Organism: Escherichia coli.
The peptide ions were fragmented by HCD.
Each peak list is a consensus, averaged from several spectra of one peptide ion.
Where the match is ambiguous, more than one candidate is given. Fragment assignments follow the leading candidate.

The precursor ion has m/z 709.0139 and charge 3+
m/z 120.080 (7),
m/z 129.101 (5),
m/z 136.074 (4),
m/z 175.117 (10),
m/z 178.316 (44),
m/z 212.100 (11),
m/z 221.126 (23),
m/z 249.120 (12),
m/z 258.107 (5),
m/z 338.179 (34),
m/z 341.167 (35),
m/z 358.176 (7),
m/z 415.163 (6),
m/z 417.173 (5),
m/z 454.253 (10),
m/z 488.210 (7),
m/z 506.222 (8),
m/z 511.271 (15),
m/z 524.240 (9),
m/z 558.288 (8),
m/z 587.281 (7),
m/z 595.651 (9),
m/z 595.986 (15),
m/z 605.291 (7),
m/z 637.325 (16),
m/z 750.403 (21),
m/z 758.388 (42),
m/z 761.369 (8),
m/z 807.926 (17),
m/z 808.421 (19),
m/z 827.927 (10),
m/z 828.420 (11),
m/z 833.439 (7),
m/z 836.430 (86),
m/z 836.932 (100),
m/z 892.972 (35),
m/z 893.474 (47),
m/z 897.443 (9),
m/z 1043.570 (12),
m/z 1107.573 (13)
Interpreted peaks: 175.117 = y(1) +R; 338.179 = y(2) +Y; 524.240 = y(4) +AD; 637.325 = y(5) +L; 750.403 = y(6) +I; 897.443 = y(7) +M(ox); 1107.573 = y(9) +PL; 249.120 = b(2) +TF; 506.222 = b(5) +ADA; 605.291 = b(6) +V; 833.439 = y(7)-CH4SO; 1043.570 = y(9)-CH4SO; 417.173 = b(4)-H2O; 488.210 = b(5)-H2O; 587.281 = b(6)-H2O; 221.126 = a(2); 258.107 = internal ADA; 358.176 = internal PLM(ox); 120.080 = Imm-F; 136.074 = Imm-Y
Call: TFADAVPNSDPLM(ox)ILADYR (prob. 99%)
Modifications: oxidation on M13 | Formula: C94H145N23O31S | Theoretical neutral mass: 2124.0198 Da | Matched intensity: 30% | Bond coverage: 10 of 18 | From protein: Periplasmic trehalase (treA, P13482) | Taxon: Escherichia coli | Residues the ladder does not order: T1-F2, A3-A5, P7-D10, P11-L12, A16-D17